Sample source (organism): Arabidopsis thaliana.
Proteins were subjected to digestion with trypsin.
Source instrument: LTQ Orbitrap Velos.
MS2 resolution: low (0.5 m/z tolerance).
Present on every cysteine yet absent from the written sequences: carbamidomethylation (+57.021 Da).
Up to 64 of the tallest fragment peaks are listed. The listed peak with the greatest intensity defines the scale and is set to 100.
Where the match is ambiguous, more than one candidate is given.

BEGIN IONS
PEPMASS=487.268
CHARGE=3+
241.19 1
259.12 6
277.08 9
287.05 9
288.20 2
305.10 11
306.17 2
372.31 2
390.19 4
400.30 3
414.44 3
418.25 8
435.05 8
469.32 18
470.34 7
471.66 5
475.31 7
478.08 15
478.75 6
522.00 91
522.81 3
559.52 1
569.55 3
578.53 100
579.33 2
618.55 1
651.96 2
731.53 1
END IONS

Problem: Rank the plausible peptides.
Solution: [Acetyl]-DFLSQGVRPSALK, high

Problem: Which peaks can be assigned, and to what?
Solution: 277.08: a2+; 287.05: b2-H2O+; 305.10: b2+; 390.19: a3+; 414.44: y8++; 418.25: y4+ or b3+; 435.05: y12+++; 469.32: y9-H2O++; 478.08: y9++; 522.00: y10++ or b9++; 569.55: y11-H2O++; 578.53: y11++

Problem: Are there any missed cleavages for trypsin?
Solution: It has none.

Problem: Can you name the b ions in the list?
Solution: b2.

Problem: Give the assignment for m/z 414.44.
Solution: Assignment for m/z 414.44: y8++, i.e. the last 8 residues (GVRPSALK), charge 2+.